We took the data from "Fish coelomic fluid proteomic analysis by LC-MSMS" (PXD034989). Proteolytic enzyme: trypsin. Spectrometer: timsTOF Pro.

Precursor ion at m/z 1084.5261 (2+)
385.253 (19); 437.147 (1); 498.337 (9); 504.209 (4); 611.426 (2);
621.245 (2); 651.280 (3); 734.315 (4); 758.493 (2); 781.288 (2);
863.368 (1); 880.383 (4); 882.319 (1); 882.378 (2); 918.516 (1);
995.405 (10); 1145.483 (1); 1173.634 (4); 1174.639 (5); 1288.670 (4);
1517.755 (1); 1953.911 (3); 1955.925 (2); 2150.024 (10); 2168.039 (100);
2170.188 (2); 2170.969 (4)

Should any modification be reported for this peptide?
The answer is yes: carbamidomethylation on C3 and carbamidomethylation on C12.

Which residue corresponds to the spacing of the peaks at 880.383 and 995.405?
The step is 115.022; aspartate (D) has residue mass 115.027 and matches it.

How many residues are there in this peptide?
18 residues long.

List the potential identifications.
#1 LTC[+57.0215]EFTQDPASC[+57.0215]FLLPLR	99%

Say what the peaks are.
385.253 y3, 437.147 int. C[+57.0215]EF, 498.337 y4, 504.209 b4, 611.426 y5, 651.280 b5, 734.315 b6-H2O, 758.493 y6, 863.368 b7-NH3, 880.383 b7, 918.516 y7, 995.405 b8, 1145.483 b10-H2O, 1173.634 y10, 1288.670 y11, 1517.755 y13, 1953.911 y16, 2168.039 p